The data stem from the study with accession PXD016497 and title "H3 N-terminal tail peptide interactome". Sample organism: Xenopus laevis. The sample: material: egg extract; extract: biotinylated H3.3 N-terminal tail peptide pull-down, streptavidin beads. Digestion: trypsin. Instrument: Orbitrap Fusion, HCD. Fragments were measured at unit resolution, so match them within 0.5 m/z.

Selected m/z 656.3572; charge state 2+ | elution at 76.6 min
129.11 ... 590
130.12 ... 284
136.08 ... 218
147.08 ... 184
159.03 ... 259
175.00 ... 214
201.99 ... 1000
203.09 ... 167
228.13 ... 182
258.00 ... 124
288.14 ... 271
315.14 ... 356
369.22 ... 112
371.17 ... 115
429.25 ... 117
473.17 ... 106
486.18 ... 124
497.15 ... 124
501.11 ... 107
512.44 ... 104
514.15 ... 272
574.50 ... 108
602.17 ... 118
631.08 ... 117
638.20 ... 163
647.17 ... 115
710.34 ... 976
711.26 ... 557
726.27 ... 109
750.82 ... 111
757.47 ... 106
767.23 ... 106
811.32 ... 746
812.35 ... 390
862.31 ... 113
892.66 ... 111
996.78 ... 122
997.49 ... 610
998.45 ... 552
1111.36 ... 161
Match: SNIWTPVPELR (0.99)
Formula: C60H94N16O17
Error: +1.2 ppm
Bond coverage: 7 of 10
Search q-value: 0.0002
Order taken from the database: S1-N2, P6-V7, P8-E9
Fragment annotation: W immonium at 159.03 | y1 at 175.00 | b2 at 201.99 | y2 at 288.14 | b3 at 315.14 | a4 at 473.17 | y4-NH3 at 497.15 | b4 at 501.11 | y4 at 514.15 | b5 at 602.17 | precursor-H2O++ at 647.17 | y6 at 710.34 | y6 isotope at 711.26 | y7 at 811.32 | y7 isotope at 812.35 | y8 at 997.49